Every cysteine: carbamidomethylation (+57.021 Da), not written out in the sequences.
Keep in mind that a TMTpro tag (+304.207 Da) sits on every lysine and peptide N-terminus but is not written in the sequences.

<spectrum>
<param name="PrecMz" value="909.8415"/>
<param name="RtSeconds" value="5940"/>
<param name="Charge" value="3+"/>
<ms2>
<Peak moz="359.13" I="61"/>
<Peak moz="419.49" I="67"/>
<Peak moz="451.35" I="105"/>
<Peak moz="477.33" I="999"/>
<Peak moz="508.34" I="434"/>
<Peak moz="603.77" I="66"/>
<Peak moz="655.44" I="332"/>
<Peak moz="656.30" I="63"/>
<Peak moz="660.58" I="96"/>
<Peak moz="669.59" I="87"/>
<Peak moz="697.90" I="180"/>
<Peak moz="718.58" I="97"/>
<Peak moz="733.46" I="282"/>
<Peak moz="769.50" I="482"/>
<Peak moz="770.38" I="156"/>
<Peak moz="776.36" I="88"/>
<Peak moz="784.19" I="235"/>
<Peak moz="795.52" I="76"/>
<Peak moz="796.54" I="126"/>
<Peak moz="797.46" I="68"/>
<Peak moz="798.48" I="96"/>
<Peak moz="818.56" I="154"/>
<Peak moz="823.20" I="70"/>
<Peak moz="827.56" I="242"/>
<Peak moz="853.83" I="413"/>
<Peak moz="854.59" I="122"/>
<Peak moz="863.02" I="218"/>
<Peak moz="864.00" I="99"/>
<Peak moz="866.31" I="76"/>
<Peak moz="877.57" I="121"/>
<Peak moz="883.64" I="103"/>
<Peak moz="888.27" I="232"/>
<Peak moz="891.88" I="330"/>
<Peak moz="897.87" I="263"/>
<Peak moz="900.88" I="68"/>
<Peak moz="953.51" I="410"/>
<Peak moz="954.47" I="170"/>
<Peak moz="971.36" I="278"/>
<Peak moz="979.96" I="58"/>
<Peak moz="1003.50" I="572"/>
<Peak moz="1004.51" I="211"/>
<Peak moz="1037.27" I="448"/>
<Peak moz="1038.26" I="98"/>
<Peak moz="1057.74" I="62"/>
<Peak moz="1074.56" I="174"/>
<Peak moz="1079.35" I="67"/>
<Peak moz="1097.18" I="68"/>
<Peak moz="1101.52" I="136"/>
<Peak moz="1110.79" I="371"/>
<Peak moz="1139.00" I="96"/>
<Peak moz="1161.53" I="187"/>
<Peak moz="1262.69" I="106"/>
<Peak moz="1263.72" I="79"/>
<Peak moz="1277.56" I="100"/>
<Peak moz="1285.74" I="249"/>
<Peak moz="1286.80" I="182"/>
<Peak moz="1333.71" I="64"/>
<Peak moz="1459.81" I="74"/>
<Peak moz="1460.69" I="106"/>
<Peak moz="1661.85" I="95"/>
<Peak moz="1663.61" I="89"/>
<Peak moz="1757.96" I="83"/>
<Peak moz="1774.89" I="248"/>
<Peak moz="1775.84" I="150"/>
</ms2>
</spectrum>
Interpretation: KTDPSSLGATSASFNFGK
Reliability: 0.99
Other possibilities: -
Mods: only the fixed ones | Monoisotopic mass: 2726.5061 Da | Precursor error: -1.2 ppm | Cleavages seen: 11 of 17 | Protein match: Nuclear pore complex protein Nup50 (NUP50, Q9UKX7) | Precursor neutral mass: 2726.503 Da
Annotated peaks: 451.35 y1, 477.33 b3²⁺, 508.34 y2, 655.44 y3, 656.30 y3 iso1, 669.59 b7²⁺, 697.90 b8²⁺, 733.46 b9²⁺, 769.50 y4, 770.38 y4 iso1, 784.19 b10²⁺, 818.56 b11-H2O²⁺, 827.56 b11²⁺, 863.02 b12²⁺, 888.27 y15²⁺, 953.51 b3, 954.47 b3 iso1, 979.96 b14²⁺, 1003.50 y6, 1004.51 y6 iso1, 1037.27 b15²⁺, 1074.56 y7, 1101.52 b16-H2O²⁺, 1110.79 b16²⁺, 1139.00 b17²⁺, 1161.53 y8, 1262.69 y9, 1263.72 y9 iso1, 1333.71 y10, 1774.89 y15, 1775.84 y15 iso1

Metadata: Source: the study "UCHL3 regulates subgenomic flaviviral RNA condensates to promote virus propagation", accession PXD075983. This one is from Homo sapiens. The sample: strain: HEK293; material: streptavidin pulldown of cell lysate; extract: biotinylated proteins (BASU proximity labelling, streptavidin enrichment); mixed conditions: ZIKV sfRNA-BoxB or control RNA motif, Zika virus or mock infection. The digest was prepared with trypsin. Which instrument and fragmentation? Q Exactive HF and CID. Low-resolution MS/MS; allow 0.5 m/z on fragment masses.